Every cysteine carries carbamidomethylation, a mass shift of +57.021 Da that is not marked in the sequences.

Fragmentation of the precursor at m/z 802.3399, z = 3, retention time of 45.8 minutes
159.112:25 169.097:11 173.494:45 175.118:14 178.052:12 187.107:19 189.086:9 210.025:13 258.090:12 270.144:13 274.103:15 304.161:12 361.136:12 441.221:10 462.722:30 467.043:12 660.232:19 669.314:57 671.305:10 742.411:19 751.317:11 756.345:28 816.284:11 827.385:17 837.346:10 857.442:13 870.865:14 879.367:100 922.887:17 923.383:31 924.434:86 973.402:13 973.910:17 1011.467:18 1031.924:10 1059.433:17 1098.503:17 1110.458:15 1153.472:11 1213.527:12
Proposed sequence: VSTGDTSPCGTEDSSPASPMHER
Chance of being right: 0.99
PTMs: only the fixed ones | Calculated monoisotopic mass: 2403.9907 Da | Precursor mass error: +3.0 ppm | Bonds covered: 16 of 22 | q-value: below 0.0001 | Precursor neutral mass: 2403.998 Da | Order taken from the database: G4-D5, P8-E12, P19-M20
Identified fragments:
159.11 a2
169.10 b2-H2O
175.12 y1
187.11 b2
189.09 internal-ST
258.09 internal-PC
270.14 b3-H2O
274.10 internal-TGD
304.16 y2
361.14 internal-STGD
441.22 y3
462.72 y8(2+)
660.23 internal-PCGTED
669.31 y5
756.35 y6
827.39 y7
870.87 y16-NH3(2+)
879.37 y16(2+)
922.89 y17(2+)
923.38 y17(2+)+i
924.43 y8
973.40 y18(2+)
973.91 y18(2+)+i
1011.47 y9
1059.43 y20(2+)
1098.50 y10
1153.47 y22(2+)
1213.53 y11

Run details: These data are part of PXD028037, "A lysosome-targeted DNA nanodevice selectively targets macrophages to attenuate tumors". The biological material was derived from Mus musculus. Proteolysis was carried out with trypsin. MS instrument: Orbitrap Fusion Lumos | fragmentation: HCD.